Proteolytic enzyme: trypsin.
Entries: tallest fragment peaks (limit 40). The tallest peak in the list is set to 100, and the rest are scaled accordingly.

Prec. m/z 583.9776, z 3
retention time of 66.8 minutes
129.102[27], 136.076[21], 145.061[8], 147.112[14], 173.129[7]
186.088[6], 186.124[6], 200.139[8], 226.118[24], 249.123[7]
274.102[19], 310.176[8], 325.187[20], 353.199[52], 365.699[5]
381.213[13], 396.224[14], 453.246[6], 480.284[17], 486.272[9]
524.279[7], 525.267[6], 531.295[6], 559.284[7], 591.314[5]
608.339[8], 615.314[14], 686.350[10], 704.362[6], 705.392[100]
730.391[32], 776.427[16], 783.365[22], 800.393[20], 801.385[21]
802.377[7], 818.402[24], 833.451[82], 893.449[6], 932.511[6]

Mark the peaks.
129.102 y1-H2O, 136.076 immonium Y, 147.112 y1, 186.088 int AN, 226.118 int PQ, 249.123 a2, 310.176 y2, 325.187 int PQV, 353.199 y6²⁺, 381.213 y3, 396.224 int APQV, 480.284 y4, 486.272 b4-H2O, 559.284 int PQVAY, 591.314 y5-NH3, 608.339 y5, 615.314 b5-H2O, 686.350 b6-H2O, 704.362 b6, 705.392 y6, 776.427 y7, 800.393 b7-H2O, 801.385 b7-NH3, 818.402 b7, 833.451 y8, 932.511 y9

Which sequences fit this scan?
EFKVEANVGAPQVAYK 0.99

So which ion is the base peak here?
The peak at m/z 705.392 is assigned to y6, which represents the last 6 residues (PQVAYK), charge 1+.

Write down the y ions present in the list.
y1, y2, y3, y4, y5, y6, y7, y8 and y9.